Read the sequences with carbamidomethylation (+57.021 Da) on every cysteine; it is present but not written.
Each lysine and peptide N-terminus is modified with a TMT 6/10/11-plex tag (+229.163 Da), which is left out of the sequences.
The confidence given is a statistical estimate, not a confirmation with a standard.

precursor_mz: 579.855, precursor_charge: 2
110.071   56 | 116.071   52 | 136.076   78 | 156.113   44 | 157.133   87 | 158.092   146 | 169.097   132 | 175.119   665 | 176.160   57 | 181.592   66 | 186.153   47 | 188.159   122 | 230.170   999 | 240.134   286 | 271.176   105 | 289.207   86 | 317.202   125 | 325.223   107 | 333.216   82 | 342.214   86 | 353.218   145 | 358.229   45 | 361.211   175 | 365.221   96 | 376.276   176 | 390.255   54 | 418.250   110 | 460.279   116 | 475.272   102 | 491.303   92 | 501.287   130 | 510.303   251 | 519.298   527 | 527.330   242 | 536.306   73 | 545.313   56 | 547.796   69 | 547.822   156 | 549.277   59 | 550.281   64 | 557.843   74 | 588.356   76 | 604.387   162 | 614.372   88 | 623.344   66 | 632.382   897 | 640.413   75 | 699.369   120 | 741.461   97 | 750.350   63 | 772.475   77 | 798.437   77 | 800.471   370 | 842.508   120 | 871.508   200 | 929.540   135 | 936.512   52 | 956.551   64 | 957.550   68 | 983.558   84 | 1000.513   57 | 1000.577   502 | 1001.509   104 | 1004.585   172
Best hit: STTLPAAIR [99%]
Modifications: only the fixed ones; Elemental formula: C48[13C]4H92N13[15N]O15; Calculated monoisotopic mass: 1157.6971 Da; Cleavages seen: 7 of 8; Precursor neutral mass: 1157.695 Da; Order not shown by the fragments: P5-A6
Fragment matches: 158.092 (y1-NH3), 169.097 (int(PA)), 175.119 (y1), 230.170 (cleaved tag), 240.134 (int(PAA)), 271.176 (y2-NH3), 289.207 (a1), 317.202 (b1), 342.214 (y3-NH3), 353.218 (int(LPAA)), 390.255 (a2), 418.250 (b2), 491.303 (a3), 501.287 (b3-H2O), 510.303 (y5-NH3), 519.298 (b3), 527.330 (y5), 604.387 (a4), 614.372 (b4-H2O), 632.382 (b4), 640.413 (y6), 741.461 (y7), 772.475 (a6), 800.471 (b6), 842.508 (y8), 871.508 (b7)

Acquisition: The sample under study is from Sus scrofa domesticus. Lung proteins extracted by boiling in SDS/NP-40 lysis buffer, BCA and in-gel quantitation, TMT 11-plex labelling, peptide fractionation, Orbitrap LC-MS with MS2, SPS-MS3 or RTS-MS3 acquisition. Protein cleavage by trypsin. Instrument and fragmentation method: Orbitrap Fusion Lumos, HCD.